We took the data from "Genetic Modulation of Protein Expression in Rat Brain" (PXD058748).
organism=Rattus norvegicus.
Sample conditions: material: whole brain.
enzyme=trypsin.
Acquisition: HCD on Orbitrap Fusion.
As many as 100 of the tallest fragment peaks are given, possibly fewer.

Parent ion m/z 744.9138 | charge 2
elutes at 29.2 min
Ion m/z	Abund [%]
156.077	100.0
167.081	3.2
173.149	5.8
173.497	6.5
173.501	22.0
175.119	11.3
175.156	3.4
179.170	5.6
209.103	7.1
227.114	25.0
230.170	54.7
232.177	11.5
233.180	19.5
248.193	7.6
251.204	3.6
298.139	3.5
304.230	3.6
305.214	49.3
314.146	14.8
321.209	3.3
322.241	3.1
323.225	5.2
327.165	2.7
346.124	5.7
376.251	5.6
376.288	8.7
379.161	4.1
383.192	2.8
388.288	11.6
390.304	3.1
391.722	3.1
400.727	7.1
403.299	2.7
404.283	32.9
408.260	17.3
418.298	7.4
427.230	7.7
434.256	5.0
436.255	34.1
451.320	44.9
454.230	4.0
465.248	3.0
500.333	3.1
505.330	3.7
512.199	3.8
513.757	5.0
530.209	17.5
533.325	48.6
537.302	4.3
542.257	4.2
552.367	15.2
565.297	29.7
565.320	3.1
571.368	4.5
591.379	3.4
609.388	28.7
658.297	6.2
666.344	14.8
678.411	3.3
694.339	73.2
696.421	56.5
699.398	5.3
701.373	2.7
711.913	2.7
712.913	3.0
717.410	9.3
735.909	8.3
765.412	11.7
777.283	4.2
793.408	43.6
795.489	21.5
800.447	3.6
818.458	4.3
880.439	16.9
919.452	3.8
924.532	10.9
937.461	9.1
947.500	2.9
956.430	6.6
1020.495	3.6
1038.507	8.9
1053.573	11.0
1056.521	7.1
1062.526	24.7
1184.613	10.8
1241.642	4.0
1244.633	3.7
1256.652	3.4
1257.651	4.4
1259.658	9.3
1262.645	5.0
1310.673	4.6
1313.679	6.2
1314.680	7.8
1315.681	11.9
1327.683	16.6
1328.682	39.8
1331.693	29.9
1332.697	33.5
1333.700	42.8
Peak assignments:
y1 +K[TMTpro] 451.320
y2 +T 552.367
y3 +G 609.388
y4 +S 696.421
y5 +V 795.489
y6 +E 924.532
y7 +E 1053.573
b1 +[TMTpro]-M 436.255
b2 +E 565.297
b3 +E 694.339
b4 +V 793.408
b5 +S 880.439
b6 +G 937.461
b7 +T 1038.507
y3-H2O 591.379
y4-H2O 678.411
b6-H2O 919.452
b7-H2O 1020.495
a1 408.260
a2 537.302
a3 666.344
a4 765.412
prec-H2O++ 735.909
tag ion 305.214
Leading candidate: [TMTpro]-MEEVSGTK[TMTpro]
Probability: 99%
Close rivals: none
PTMs: a TMTpro tag on the N-terminus and a TMTpro tag on K8
Chemical formula: C51[13C]14H111N11[15N]4O21S
Monoisotopic mass: 1487.8151 Da
Error: -1.4 ppm
Share of listed intensity explained: 38%
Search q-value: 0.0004